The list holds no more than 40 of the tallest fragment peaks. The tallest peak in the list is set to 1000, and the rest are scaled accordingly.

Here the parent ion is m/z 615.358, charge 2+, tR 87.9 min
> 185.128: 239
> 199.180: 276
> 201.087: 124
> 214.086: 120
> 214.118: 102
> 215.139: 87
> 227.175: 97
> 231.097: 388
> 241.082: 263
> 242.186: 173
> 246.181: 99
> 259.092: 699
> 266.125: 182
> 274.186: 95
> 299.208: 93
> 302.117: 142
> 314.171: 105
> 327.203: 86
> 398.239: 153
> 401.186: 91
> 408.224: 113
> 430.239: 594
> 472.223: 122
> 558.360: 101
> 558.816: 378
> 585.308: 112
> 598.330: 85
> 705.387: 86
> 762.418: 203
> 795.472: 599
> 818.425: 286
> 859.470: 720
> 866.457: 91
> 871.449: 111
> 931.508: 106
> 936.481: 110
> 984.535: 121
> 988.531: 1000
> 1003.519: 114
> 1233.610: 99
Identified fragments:
246.181: y2
818.425: y7
931.508: y8
988.531: y9
558.816: y10(2+)
242.186: b2
299.208: b3
871.449: b8
984.535: b9
Hits:
- LKGINTDELVK (99%)
PTMs: none
Theoretical neutral mass: 1228.7027 Da
Explained intensity: 27%
Precursor neutral mass: 1228.701 Da
Residues the ladder does not order: N5-E8, V10-K11

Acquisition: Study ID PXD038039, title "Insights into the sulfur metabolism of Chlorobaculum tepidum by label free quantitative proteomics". The sample was obtained from Chlorobaculum tepidum TLS. Proteolytic enzyme: trypsin. Spectra were acquired by HCD fragmentation.